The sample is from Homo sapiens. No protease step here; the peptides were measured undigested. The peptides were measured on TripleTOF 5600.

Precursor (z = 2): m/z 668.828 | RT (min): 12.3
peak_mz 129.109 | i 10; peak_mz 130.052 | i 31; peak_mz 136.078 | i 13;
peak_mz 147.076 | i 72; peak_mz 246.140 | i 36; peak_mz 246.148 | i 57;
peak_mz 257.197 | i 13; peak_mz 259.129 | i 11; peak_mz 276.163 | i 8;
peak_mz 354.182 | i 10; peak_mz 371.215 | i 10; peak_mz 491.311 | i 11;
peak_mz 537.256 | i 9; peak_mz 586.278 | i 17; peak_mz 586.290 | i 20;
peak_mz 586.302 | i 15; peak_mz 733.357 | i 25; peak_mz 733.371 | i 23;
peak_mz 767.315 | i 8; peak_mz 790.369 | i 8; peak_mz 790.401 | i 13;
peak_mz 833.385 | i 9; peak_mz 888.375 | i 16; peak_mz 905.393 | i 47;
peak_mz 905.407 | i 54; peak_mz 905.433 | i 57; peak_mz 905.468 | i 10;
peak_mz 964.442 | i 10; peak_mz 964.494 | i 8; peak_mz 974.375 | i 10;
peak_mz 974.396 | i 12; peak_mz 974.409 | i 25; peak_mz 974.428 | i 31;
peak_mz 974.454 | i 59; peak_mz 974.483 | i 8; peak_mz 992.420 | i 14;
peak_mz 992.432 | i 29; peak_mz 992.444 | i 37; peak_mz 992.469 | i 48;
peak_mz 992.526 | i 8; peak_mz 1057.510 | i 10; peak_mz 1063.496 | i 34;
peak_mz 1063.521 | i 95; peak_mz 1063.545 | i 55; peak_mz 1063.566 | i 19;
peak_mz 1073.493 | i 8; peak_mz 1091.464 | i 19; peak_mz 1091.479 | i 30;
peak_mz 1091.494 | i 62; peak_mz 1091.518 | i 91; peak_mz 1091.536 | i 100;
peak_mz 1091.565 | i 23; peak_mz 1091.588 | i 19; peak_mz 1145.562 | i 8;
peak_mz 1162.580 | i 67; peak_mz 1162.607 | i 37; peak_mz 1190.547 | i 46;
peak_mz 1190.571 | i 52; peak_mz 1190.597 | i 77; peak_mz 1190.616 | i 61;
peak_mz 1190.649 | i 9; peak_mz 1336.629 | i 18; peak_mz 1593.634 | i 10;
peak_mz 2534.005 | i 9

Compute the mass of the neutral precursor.
Computed: 1335.641 Da. Method: (m/z − 1.00728) × 2.

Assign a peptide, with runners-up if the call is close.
{"RVDSAGFGDSVVQ": "99%"}

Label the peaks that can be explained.
ion	m/z
a1	129.109
y1-NH3	130.052
y1	147.076
y2	246.148
b3-NH3	354.182
b11-H2O²⁺	537.256
y6-H2O	586.278
b6	586.290
b7	733.357
b8	790.369
b9-NH3	888.375
b9	905.407
a10	964.442
b10-H2O	974.428
b10	992.444
a11	1063.521
b11-H2O	1073.493
b11	1091.518
a12	1162.580
b12	1190.571
parent	1336.629

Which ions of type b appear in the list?
b6, b7, b8, b9, b10, b11 and b12.

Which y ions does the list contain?
y1 and y2.

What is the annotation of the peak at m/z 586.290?
The ion b6 gives the peak at m/z 586.290; it corresponds to the first 6 residues (RVDSAG), charge 1+.

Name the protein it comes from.
Integrin alpha-X (ITGAX, P20702), residues 31 to 43.